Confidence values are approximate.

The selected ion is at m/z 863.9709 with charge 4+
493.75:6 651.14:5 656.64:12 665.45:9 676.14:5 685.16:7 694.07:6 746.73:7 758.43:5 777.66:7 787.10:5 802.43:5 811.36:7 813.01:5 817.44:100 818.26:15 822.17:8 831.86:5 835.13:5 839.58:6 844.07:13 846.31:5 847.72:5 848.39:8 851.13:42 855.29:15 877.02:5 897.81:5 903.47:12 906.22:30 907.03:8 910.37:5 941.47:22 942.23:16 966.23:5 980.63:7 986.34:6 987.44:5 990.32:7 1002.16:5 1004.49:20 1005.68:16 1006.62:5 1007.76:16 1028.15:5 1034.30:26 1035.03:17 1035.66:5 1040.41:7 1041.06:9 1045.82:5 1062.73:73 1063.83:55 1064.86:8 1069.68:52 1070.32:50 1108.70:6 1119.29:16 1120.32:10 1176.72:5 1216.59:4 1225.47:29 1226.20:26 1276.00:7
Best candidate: VM[+15.9949]SVDKVQTPDLGGQATTLEVIQAIIEDIKPK
Estimated probability: 90%
Other contenders: -
Elemental formula: C151H258N38O51S | Calculated monoisotopic mass: 3451.8484 Da | Explained intensity: 51% | Bond coverage: 10 of 31 | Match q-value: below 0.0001 | Precursor neutral mass: 3451.854 Da | Order taken from the database: V1-M2, S3-V4, D5-Q8, G14-Q15, T17-K32
Assigned peaks: 906.22: y16++; 941.47: y17++ +A; 1034.30: y19++ +GQ; 1062.73: y20++ +G; 1119.29: y21++ +L; 1176.72: y22++ +D; 1225.47: y23++ +P; 817.44: y23+++; 1276.00: y24++ +T; 851.13: y24+++; 1007.76: y28+++; 1069.68: y30+++ +SV; 903.47: b8; 1004.49: b9 +T; 1216.59: b11 +PD; 665.45: b12++ +L; 758.43: b7-NH3

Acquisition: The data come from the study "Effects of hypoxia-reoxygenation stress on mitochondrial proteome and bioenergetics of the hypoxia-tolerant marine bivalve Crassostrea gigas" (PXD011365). Sample: Magallana gigas. The peptides come from proteins digested with trypsin. Low-resolution MS/MS; allow 0.5 m/z on fragment masses.